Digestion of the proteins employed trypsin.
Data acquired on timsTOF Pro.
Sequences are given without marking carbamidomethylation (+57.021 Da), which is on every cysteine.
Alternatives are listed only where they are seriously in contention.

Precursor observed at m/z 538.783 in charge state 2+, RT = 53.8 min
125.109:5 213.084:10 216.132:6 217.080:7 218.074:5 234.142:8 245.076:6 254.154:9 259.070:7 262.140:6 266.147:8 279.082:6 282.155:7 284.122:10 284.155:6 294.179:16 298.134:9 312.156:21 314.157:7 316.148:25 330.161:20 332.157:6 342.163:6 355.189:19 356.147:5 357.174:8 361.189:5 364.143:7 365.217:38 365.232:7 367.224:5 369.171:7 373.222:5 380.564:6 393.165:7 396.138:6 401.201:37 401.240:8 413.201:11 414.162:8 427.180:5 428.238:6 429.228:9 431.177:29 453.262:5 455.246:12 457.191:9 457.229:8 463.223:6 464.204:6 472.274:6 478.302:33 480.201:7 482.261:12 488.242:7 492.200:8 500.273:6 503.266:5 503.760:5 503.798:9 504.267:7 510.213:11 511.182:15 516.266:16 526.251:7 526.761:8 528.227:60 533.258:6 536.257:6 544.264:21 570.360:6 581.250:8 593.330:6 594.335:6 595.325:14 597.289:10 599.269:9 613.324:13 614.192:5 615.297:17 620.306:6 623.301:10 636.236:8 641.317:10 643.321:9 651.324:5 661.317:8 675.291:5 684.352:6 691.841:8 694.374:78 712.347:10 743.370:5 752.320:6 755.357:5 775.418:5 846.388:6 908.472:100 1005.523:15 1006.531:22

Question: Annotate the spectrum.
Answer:
y2 +FK	294.179
y3 +A	365.217
y4 +L	478.302
y5 +D	593.330
y6 +T	694.374
y8 +DV	908.472
y9 +P	1005.523
y9^2	503.266
b3 +APD	284.122
b6 +VTD	599.269
b7 +L	712.347
b6-H2O	581.250
a7	684.352
internal-PDV	312.156
internal-DVT	316.148
internal-TDLA	401.201
internal-PDVT	413.201
internal-DVTD	431.177
internal-PDVTD	528.227
internal-PDVTDL	641.317

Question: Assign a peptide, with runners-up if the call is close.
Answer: APDVTDLAFK [0.99]

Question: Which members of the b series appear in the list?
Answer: b3, b6 and b7.

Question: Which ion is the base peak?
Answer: m/z: 908.472 | Ion: y8 | Description: the last 8 residues (DVTDLAFK), charge 1+

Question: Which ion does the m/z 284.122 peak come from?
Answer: The peak at m/z 284.122 is assigned to b3, which represents the first 3 residues (APD), charge 1+.